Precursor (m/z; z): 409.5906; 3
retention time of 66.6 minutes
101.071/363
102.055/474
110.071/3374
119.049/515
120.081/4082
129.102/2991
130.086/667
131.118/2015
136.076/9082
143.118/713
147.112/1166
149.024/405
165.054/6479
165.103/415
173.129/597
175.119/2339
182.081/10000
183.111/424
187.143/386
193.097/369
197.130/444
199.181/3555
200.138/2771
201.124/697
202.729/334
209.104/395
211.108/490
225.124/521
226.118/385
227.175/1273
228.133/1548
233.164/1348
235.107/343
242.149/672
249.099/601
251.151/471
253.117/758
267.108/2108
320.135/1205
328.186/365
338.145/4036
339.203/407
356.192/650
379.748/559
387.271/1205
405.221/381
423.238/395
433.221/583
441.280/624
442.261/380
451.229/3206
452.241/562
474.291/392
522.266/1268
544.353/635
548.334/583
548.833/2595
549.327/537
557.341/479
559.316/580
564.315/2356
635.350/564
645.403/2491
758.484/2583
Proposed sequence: LQNILTQLRK
How sure: 99%
Modified residues: none
Molecular formula: C54H99N17O15
Monoisotopic mass: 1225.7507 Da
Precursor mass error: -0.6 ppm
Matched intensity: 21%
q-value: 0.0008
Species: Mus musculus
Neutral mass: 1225.750 Da
Stretches of unproven order: Q7-R9
Labelled peaks: [(147.112, "y1"), (544.353, "y4"), (645.403, "y5"), (758.484, "y6"), (379.748, "y6^2+"), (557.341, "y9^2+"), (242.149, "b2"), (356.192, "b3"), (129.102, "y1-H2O"), (130.086, "y1-NH3"), (200.138, "y3-NH3^2+"), (548.334, "y9-H2O^2+"), (548.833, "y9-NH3^2+"), (225.124, "b2-NH3"), (101.071, "imm. Q")]

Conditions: Sample species: Mus musculus. Conditions of this sample: strain: E14 embryonic stem cells; material: nuclear extract; genotype: endogenous N-terminal FLAG-HA-tagged Kat6b; treatment: FLAG affinity purification, bait KAT6B; extract: anti-FLAG pull-down eluate, in-gel trypsin digest. enzyme=trypsin. Spectra from Orbitrap Fusion Lumos, fragmentation method HCD.